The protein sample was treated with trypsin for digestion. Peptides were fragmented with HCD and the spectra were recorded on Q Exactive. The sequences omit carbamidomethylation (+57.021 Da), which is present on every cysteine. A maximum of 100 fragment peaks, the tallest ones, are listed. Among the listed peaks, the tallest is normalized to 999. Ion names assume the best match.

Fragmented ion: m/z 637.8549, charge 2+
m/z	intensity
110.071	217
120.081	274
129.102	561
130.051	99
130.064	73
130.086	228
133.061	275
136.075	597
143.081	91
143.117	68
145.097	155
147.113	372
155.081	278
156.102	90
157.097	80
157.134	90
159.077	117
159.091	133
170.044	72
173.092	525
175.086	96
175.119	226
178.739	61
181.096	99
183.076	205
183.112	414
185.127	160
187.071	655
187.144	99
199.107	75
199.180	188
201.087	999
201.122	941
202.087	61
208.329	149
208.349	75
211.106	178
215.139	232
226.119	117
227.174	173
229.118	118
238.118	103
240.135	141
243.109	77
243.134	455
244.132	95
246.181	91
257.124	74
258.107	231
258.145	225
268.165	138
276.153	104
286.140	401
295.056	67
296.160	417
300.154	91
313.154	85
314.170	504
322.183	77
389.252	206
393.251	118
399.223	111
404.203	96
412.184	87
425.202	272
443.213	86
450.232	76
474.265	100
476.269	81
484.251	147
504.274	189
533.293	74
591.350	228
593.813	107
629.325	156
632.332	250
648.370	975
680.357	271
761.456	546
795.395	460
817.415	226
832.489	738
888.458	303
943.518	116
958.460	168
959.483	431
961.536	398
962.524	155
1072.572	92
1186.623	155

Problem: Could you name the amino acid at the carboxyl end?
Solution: Lysine, written K.

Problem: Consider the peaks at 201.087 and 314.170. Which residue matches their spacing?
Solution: The gap is 113.083, which matches leucine or isoleucine (L/I), residue mass 113.084.

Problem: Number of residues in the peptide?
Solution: Length: 12 residues.

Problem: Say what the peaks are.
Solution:
* 147.113 = y1
* 246.181 = y2
* 393.251 = y3
* 591.350 = y5
* 648.370 = y6
* 761.456 = y7
* 832.489 = y8
* 961.536 = y9
* 201.087 = b2
* 314.170 = b3
* 443.213 = b4
* 129.102 = y1-H2O
* 130.086 = y1-NH3
* 943.518 = y9-H2O
* 183.076 = b2-H2O
* 296.160 = b3-H2O
* 425.202 = b4-H2O
* 173.092 = a2
* 268.165 = LGP internal
* 120.081 = imm. F

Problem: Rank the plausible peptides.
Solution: EALEALGPTFVK (very high, 99%)

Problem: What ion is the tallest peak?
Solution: At m/z 201.087 the ion is b2, which denotes the first 2 residues (EA), charge 1+.